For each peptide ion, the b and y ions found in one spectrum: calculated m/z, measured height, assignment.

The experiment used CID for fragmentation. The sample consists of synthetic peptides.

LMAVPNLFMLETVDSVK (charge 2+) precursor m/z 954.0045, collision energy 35
<pre>
{"mz": 316.169, "int": 8} <b3>
{"mz": 333.213, "int": 2} <y3>
{"mz": 415.237, "int": 10} <b4>
{"mz": 448.240, "int": 1} <y4>
{"mz": 511.265, "int": 1} <y9^2>
{"mz": 512.290, "int": 1} <b5>
{"mz": 547.309, "int": 1} <y5>
{"mz": 626.333, "int": 2} <b6>
{"mz": 641.342, "int": 1} <y11^2>
{"mz": 648.356, "int": 5} <y6>
{"mz": 698.363, "int": 1} <y12^2>
{"mz": 739.417, "int": 4} <b7>
{"mz": 746.889, "int": 34} <y13^2>
{"mz": 777.399, "int": 4} <y7>
{"mz": 796.424, "int": 11} <y14^2>
{"mz": 831.942, "int": 4} <y15^2>
{"mz": 886.486, "int": 4} <b8>
{"mz": 890.483, "int": 6} <y8>
{"mz": 897.462, "int": 2} <y16^2>
{"mz": 1017.526, "int": 2} <b9>
{"mz": 1021.523, "int": 6} <y9>
{"mz": 1130.610, "int": 2} <b10>
{"mz": 1168.592, "int": 12} <y10>
{"mz": 1259.653, "int": 2} <b11>
{"mz": 1281.676, "int": 3} <y11>
{"mz": 1360.700, "int": 1} <b12>
{"mz": 1395.719, "int": 2} <y12>
{"mz": 1459.769, "int": 1} <b13>
{"mz": 1492.772, "int": 100} <y13>
{"mz": 1574.796, "int": 1} <b14>
{"mz": 1591.840, "int": 2} <y14>
{"mz": 1661.828, "int": 1} <b15>
{"mz": 1662.877, "int": 4} <y15>
{"mz": 1760.896, "int": 2} <b16>
</pre>

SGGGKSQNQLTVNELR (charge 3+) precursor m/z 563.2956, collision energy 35
<pre>
{"mz": 175.119, "int": 2} <y1>
{"mz": 194.103, "int": 1} <b5^2>
{"mz": 202.082, "int": 1} <b3>
{"mz": 209.126, "int": 1} <y3^2>
{"mz": 259.104, "int": 1} <b4>
{"mz": 266.148, "int": 1} <y4^2>
{"mz": 288.203, "int": 11} <y2>
{"mz": 301.648, "int": 1} <b7^2>
{"mz": 315.682, "int": 1} <y5^2>
{"mz": 358.670, "int": 5} <b8^2>
{"mz": 366.206, "int": 7} <y6^2>
{"mz": 387.199, "int": 10} <b5>
{"mz": 417.246, "int": 5} <y3>
{"mz": 422.699, "int": 64} <b9^2>
{"mz": 422.748, "int": 64} <y7^2>
{"mz": 474.231, "int": 1} <b6>
{"mz": 486.777, "int": 3} <y8^2>
{"mz": 529.765, "int": 34} <b11^2>
{"mz": 531.289, "int": 40} <y4>
{"mz": 543.799, "int": 4} <y9^2>
{"mz": 579.299, "int": 7} <b12^2>
{"mz": 602.289, "int": 6} <b7>
{"mz": 607.828, "int": 1} <y10^2>
{"mz": 630.357, "int": 38} <y5>
{"mz": 636.321, "int": 4} <b13^2>
{"mz": 651.344, "int": 1} <y11^2>
{"mz": 700.842, "int": 7} <b14^2>
{"mz": 715.392, "int": 2} <y12^2>
{"mz": 716.332, "int": 7} <b8>
{"mz": 731.405, "int": 100} <y6>
{"mz": 743.902, "int": 2} <y13^2>
{"mz": 757.384, "int": 7} <b15^2>
{"mz": 772.413, "int": 15} <y14^2>
{"mz": 800.924, "int": 1} <y15^2>
{"mz": 844.391, "int": 39} <b9>
{"mz": 844.489, "int": 39} <y7>
{"mz": 957.475, "int": 6} <b10>
{"mz": 972.547, "int": 1} <y8>
{"mz": 1058.522, "int": 1} <b11>
{"mz": 1086.590, "int": 1} <y9>
{"mz": 1157.591, "int": 1} <b12>
{"mz": 1271.634, "int": 1} <b13>
</pre>

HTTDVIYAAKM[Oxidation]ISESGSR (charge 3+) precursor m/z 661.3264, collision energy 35
<pre>
{"mz": 203.606, "int": 1} <y4^2>
{"mz": 228.098, "int": 1} <b4^2>
{"mz": 239.114, "int": 11} <b2>
{"mz": 262.151, "int": 2} <y2>
{"mz": 268.127, "int": 1} <y5^2>
{"mz": 319.172, "int": 4} <y3>
{"mz": 334.174, "int": 2} <b6^2>
{"mz": 340.162, "int": 2} <b3>
{"mz": 368.185, "int": 2} <y7^2>
{"mz": 406.204, "int": 32} <y4>
{"mz": 415.706, "int": 4} <b7^2>
{"mz": 441.703, "int": 8} <y8^2>
{"mz": 451.224, "int": 7} <b8^2>
{"mz": 455.188, "int": 6} <b4>
{"mz": 486.743, "int": 4} <b9^2>
{"mz": 505.750, "int": 12} <y9^2>
{"mz": 535.247, "int": 14} <y5>
{"mz": 541.269, "int": 14} <y10^2>
{"mz": 554.257, "int": 13} <b5>
{"mz": 576.788, "int": 12} <y11^2>
{"mz": 622.279, "int": 44} <y6>
{"mz": 624.308, "int": 5} <b11^2>
{"mz": 658.319, "int": 1} <y12^2>
{"mz": 667.341, "int": 13} <b6>
{"mz": 680.850, "int": 5} <b12^2>
{"mz": 714.861, "int": 7} <y13^2>
{"mz": 724.366, "int": 2} <b13^2>
{"mz": 735.363, "int": 34} <y7>
{"mz": 764.395, "int": 21} <y14^2>
{"mz": 788.887, "int": 6} <b14^2>
{"mz": 821.909, "int": 7} <y15^2>
{"mz": 830.404, "int": 8} <b7>
{"mz": 832.403, "int": 2} <b15^2>
{"mz": 872.433, "int": 100} <y16^2>
{"mz": 882.399, "int": 53} <y8>
{"mz": 901.441, "int": 9} <b8>
{"mz": 904.430, "int": 2} <b17^2>
{"mz": 922.957, "int": 72} <y17^2>
{"mz": 972.479, "int": 23} <b9>
{"mz": 1010.494, "int": 8} <y9>
{"mz": 1081.531, "int": 6} <y10>
{"mz": 1100.573, "int": 8} <b10>
{"mz": 1152.568, "int": 4} <y11>
{"mz": 1315.631, "int": 1} <y12>
{"mz": 1642.811, "int": 1} <y15>
</pre>

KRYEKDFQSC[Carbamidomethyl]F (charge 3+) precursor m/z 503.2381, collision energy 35
<pre>
{"mz": 166.086, "int": 16} <y1>
{"mz": 285.203, "int": 1} <b2>
{"mz": 289.158, "int": 1} <b4^2>
{"mz": 326.117, "int": 10} <y2>
{"mz": 353.206, "int": 2} <b5^2>
{"mz": 410.719, "int": 6} <b6^2>
{"mz": 413.149, "int": 7} <y3>
{"mz": 448.267, "int": 18} <b3>
{"mz": 466.203, "int": 1} <y7^2>
{"mz": 484.253, "int": 8} <b7^2>
{"mz": 530.724, "int": 1} <y8^2>
{"mz": 541.208, "int": 2} <y4>
{"mz": 548.283, "int": 33} <b8^2>
{"mz": 577.309, "int": 2} <b4>
{"mz": 591.799, "int": 45} <b9^2>
{"mz": 612.255, "int": 1} <y9^2>
{"mz": 671.814, "int": 100} <b10^2>
{"mz": 688.276, "int": 3} <y5>
{"mz": 690.306, "int": 1} <y10^2>
{"mz": 705.404, "int": 1} <b5>
{"mz": 803.303, "int": 1} <y6>
{"mz": 820.431, "int": 1} <b6>
{"mz": 931.398, "int": 1} <y7>
{"mz": 967.500, "int": 1} <b7>
{"mz": 1060.440, "int": 1} <y8>
{"mz": 1095.558, "int": 1} <b8>
{"mz": 1223.504, "int": 1} <y9>
</pre>

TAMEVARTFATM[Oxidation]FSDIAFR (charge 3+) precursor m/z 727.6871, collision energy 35
<pre>
{"mz": 304.133, "int": 5} <b3>
{"mz": 311.171, "int": 1} <y5^2>
{"mz": 322.187, "int": 32} <y2>
{"mz": 380.195, "int": 1} <b7^2>
{"mz": 393.224, "int": 29} <y3>
{"mz": 428.222, "int": 7} <y7^2>
{"mz": 430.718, "int": 5} <b8^2>
{"mz": 433.175, "int": 8} <b4>
{"mz": 501.739, "int": 14} <y8^2>
{"mz": 504.253, "int": 7} <b9^2>
{"mz": 506.309, "int": 21} <y4>
{"mz": 532.244, "int": 10} <b5>
{"mz": 539.771, "int": 11} <b10^2>
{"mz": 552.263, "int": 44} <y9^2>
{"mz": 587.782, "int": 23} <y10^2>
{"mz": 590.295, "int": 16} <b11^2>
{"mz": 603.281, "int": 12} <b6>
{"mz": 621.336, "int": 37} <y5>
{"mz": 661.316, "int": 14} <y11^2>
{"mz": 663.813, "int": 37} <b12^2>
{"mz": 708.367, "int": 54} <y6>
{"mz": 737.347, "int": 6} <b13^2>
{"mz": 759.382, "int": 9} <b7>
{"mz": 780.863, "int": 36} <b14^2>
{"mz": 789.890, "int": 27} <y13^2>
{"mz": 825.409, "int": 44} <y14^2>
{"mz": 838.376, "int": 28} <b15^2>
{"mz": 855.436, "int": 54} <y7>
{"mz": 860.429, "int": 9} <b8>
{"mz": 874.943, "int": 54} <y15^2>
{"mz": 894.918, "int": 43} <b16^2>
{"mz": 930.437, "int": 100} <b17^2>
{"mz": 939.464, "int": 45} <y16^2>
{"mz": 1002.471, "int": 16} <y8>
{"mz": 1003.971, "int": 25} <b18^2>
{"mz": 1004.985, "int": 62} <y17^2>
{"mz": 1007.498, "int": 27} <b9>
{"mz": 1040.503, "int": 3} <y18^2>
{"mz": 1078.535, "int": 28} <b10>
{"mz": 1103.519, "int": 13} <y9>
{"mz": 1174.556, "int": 13} <y10>
{"mz": 1179.583, "int": 10} <b11>
{"mz": 1321.625, "int": 1} <y11>
{"mz": 1326.618, "int": 2} <b12>
{"mz": 1422.672, "int": 1} <y12>
</pre>

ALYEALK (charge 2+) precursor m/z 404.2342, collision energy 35
<pre>
{"mz": 147.113, "int": 1} <y1>
{"mz": 185.128, "int": 23} <b2>
{"mz": 260.197, "int": 1} <y2>
{"mz": 312.174, "int": 1} <y5^2>
{"mz": 331.234, "int": 1} <y3>
{"mz": 348.192, "int": 2} <b3>
{"mz": 368.716, "int": 3} <y6^2>
{"mz": 460.277, "int": 4} <y4>
{"mz": 477.234, "int": 1} <b4>
{"mz": 548.271, "int": 1} <b5>
{"mz": 623.340, "int": 100} <y5>
{"mz": 661.356, "int": 3} <b6>
{"mz": 736.424, "int": 2} <y6>
</pre>

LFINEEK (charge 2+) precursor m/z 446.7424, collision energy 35
<pre>
{"mz": 147.113, "int": 1} <y1>
{"mz": 261.160, "int": 34} <b2>
{"mz": 276.155, "int": 3} <y2>
{"mz": 316.666, "int": 1} <y5^2>
{"mz": 374.244, "int": 3} <b3>
{"mz": 390.200, "int": 1} <y6^2>
{"mz": 405.198, "int": 1} <y3>
{"mz": 488.287, "int": 1} <b4>
{"mz": 519.241, "int": 15} <y4>
{"mz": 617.329, "int": 2} <b5>
{"mz": 632.325, "int": 100} <y5>
{"mz": 746.372, "int": 1} <b6>
{"mz": 779.393, "int": 11} <y6>
</pre>

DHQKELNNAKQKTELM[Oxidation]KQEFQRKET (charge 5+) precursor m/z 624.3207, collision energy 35
<pre>
{"mz": 189.105, "int": 1} <y3^2>
{"mz": 191.079, "int": 1} <b3^2>
{"mz": 221.126, "int": 1} <y5^3>
{"mz": 249.108, "int": 2} <y2>
{"mz": 251.129, "int": 1} <b6^3>
{"mz": 253.093, "int": 24} <b2>
{"mz": 255.127, "int": 1} <b4^2>
{"mz": 267.156, "int": 1} <y4^2>
{"mz": 270.149, "int": 2} <y6^3>
{"mz": 289.144, "int": 1} <b7^3>
{"mz": 313.163, "int": 1} <y7^3>
{"mz": 319.648, "int": 1} <b5^2>
{"mz": 327.158, "int": 1} <b8^3>
{"mz": 331.185, "int": 1} <y5^2>
{"mz": 376.190, "int": 3} <b6^2>
{"mz": 377.203, "int": 2} <y3>
{"mz": 381.152, "int": 6} <b3>
{"mz": 393.535, "int": 4} <b10^3>
{"mz": 398.547, "int": 3} <y9^3>
{"mz": 404.719, "int": 20} <y6^2>
{"mz": 433.212, "int": 2} <b7^2>
{"mz": 436.221, "int": 2} <b11^3>
{"mz": 447.559, "int": 2} <y10^3>
{"mz": 469.241, "int": 2} <y7^2>
{"mz": 478.920, "int": 11} <b12^3>
{"mz": 485.254, "int": 13} <y11^3>
{"mz": 490.233, "int": 4} <b8^2>
{"mz": 512.602, "int": 5} <b13^3>
{"mz": 528.268, "int": 9} <y12^3>
{"mz": 533.270, "int": 16} <y8^2>
{"mz": 533.304, "int": 16} <y4>
{"mz": 555.617, "int": 21} <b14^3>
{"mz": 561.951, "int": 15} <y13^3>
{"mz": 597.317, "int": 56} <y9^2>
{"mz": 604.649, "int": 100} <y14^3>
{"mz": 638.289, "int": 4} <b5>
{"mz": 642.323, "int": 4} <b16^3>
{"mz": 647.335, "int": 5} <y15^3>
{"mz": 661.363, "int": 10} <y5>
{"mz": 670.835, "int": 14} <y10^2>
{"mz": 690.033, "int": 21} <y16^3>
{"mz": 713.712, "int": 43} <y17^3>
{"mz": 717.876, "int": 37} <b12^2>
{"mz": 727.377, "int": 20} <y11^2>
{"mz": 727.708, "int": 20} <b18^3>
{"mz": 751.727, "int": 22} <y18^3>
{"mz": 789.741, "int": 22} <y19^3>
{"mz": 791.898, "int": 21} <y12^2>
{"mz": 808.431, "int": 7} <y6>
{"mz": 819.745, "int": 2} <b20^3>
{"mz": 827.436, "int": 7} <y20^3>
{"mz": 832.921, "int": 10} <b14^2>
{"mz": 842.422, "int": 26} <y13^2>
{"mz": 862.431, "int": 2} <b21^3>
{"mz": 865.416, "int": 6} <b7>
{"mz": 870.450, "int": 14} <y21^3>
{"mz": 889.463, "int": 1} <b15^2>
{"mz": 906.470, "int": 8} <y14^2>
{"mz": 913.148, "int": 3} <y22^3>
{"mz": 914.464, "int": 1} <b22^3>
{"mz": 937.474, "int": 6} <y7>
{"mz": 955.834, "int": 2} <y23^3>
{"mz": 962.981, "int": 3} <b16^2>
{"mz": 970.499, "int": 4} <y15^2>
{"mz": 979.459, "int": 1} <b8>
{"mz": 1000.177, "int": 1} <b24^3>
{"mz": 1001.521, "int": 1} <y24^3>
{"mz": 1034.546, "int": 3} <y16^2>
{"mz": 1050.496, "int": 1} <b9>
{"mz": 1065.532, "int": 2} <y8>
{"mz": 1070.065, "int": 1} <y17^2>
{"mz": 1155.579, "int": 1} <b19^2>
{"mz": 1178.591, "int": 1} <b10>
{"mz": 1193.627, "int": 1} <y9>
{"mz": 1306.650, "int": 1} <b11>
{"mz": 1453.747, "int": 1} <y11>
</pre>

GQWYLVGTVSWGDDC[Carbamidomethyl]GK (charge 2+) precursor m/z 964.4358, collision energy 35
<pre>
{"mz": 364.165, "int": 5} <y3>
{"mz": 372.167, "int": 3} <b3>
{"mz": 462.679, "int": 2} <y8^2>
{"mz": 479.192, "int": 8} <y4>
{"mz": 512.214, "int": 1} <y9^2>
{"mz": 535.230, "int": 5} <b4>
{"mz": 562.737, "int": 4} <y10^2>
{"mz": 591.248, "int": 3} <y11^2>
{"mz": 594.219, "int": 8} <y5>
{"mz": 640.782, "int": 1} <y12^2>
{"mz": 648.314, "int": 16} <b5>
{"mz": 651.240, "int": 28} <y6>
{"mz": 697.324, "int": 2} <y13^2>
{"mz": 747.382, "int": 30} <b6>
{"mz": 804.404, "int": 11} <b7>
{"mz": 837.320, "int": 28} <y7>
{"mz": 871.896, "int": 17} <y15^2>
{"mz": 905.452, "int": 9} <b8>
{"mz": 924.352, "int": 84} <y8>
{"mz": 1004.520, "int": 11} <b9>
{"mz": 1023.420, "int": 22} <y9>
{"mz": 1091.552, "int": 8} <b10>
{"mz": 1124.468, "int": 18} <y10>
{"mz": 1181.489, "int": 100} <y11>
{"mz": 1277.631, "int": 5} <b11>
{"mz": 1280.558, "int": 33} <y12>
{"mz": 1334.653, "int": 6} <b12>
{"mz": 1393.642, "int": 12} <y13>
{"mz": 1449.680, "int": 3} <b13>
{"mz": 1556.705, "int": 5} <y14>
{"mz": 1564.707, "int": 3} <b14>
{"mz": 1724.737, "int": 2} <b15>
{"mz": 1742.784, "int": 1} <y15>
{"mz": 1781.759, "int": 3} <b16>
{"mz": 1870.843, "int": 1} <y16>
</pre>